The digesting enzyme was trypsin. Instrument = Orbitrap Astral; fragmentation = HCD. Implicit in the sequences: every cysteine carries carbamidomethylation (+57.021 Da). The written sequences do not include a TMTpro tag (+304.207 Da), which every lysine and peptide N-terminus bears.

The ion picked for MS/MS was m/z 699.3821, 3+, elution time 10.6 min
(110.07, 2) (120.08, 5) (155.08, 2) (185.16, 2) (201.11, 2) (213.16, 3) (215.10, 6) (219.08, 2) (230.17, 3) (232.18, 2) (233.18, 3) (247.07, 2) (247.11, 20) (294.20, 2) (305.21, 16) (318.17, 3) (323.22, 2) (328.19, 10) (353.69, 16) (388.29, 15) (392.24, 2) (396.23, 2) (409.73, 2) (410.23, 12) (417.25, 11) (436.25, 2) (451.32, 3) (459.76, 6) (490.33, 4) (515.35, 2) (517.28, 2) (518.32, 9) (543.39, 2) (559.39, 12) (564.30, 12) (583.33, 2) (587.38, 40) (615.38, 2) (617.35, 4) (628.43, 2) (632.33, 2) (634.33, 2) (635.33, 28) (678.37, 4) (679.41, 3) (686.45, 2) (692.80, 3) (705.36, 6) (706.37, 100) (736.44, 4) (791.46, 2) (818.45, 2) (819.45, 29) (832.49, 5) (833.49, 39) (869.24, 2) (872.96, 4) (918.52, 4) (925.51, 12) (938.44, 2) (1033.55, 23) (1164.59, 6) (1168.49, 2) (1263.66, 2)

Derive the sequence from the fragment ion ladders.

Given a precursor m/z of 699.3821 and a charge of 3+, the neutral mass equals 2095.124 Da.

Reading from the C-terminal end, the y series starts at water plus a proton (19.018):
y2 247.11: +228.09 = a gap that may be D + L/I, or E + V, or M + P, or N + N (this step gives no order)
y3 679.41: +432.30 = K(+304.21)
y4 736.44: +57.03 = G
y5 833.49: +97.05 = P
Mass difference, last y ion to MH+: 1262.64 = a gap, left open

b series from the N-terminal end, starting value H+ (1.007):
b1 392.24: +391.23 = S with the terminal +304.21
b3 564.30: +172.06 = a gap that may be D + G (this step gives no order)
b4 635.33: +71.03 = A
b5 706.37: +71.04 = A
b6 819.45: +113.08 = L/I
b7 918.52: +99.07 = V
b8 1033.55: +115.03 = D
b9 1164.59: +131.04 = M
b10 1263.66: +99.07 = V

So far the sequence reads S(172.06 Da)AALVDMVPGK(228.09 Da), with masses in place of the unread parts. Read L as L or I.

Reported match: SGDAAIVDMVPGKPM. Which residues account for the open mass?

172.06 = GD (calculated 172.048)
228.09 = PM (calculated 228.093)
The peptide's calculated mass is 2095.130 Da.

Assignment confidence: 99%
Marked peaks: internal PG = 155.08, internal IV-CO = 185.16, internal IV = 213.16, internal VD = 215.10, internal DM-CO = 219.08, internal DM = 247.07, y2 = 247.11, intact tag = 305.21, internal IVD = 328.19, b1 = 392.24, y5++ = 417.25, internal GK = 490.33, b3 = 564.30, internal PGK = 587.38, b4 = 635.33, a5 = 678.37, y3 = 679.41, internal VPGK = 686.45, b5 = 706.37, y4 = 736.44, a6 = 791.46, b6 = 819.45, y5 = 833.49, b7 = 918.52, b13++ = 925.51, b8 = 1033.55, b9 = 1164.59, b10 = 1263.66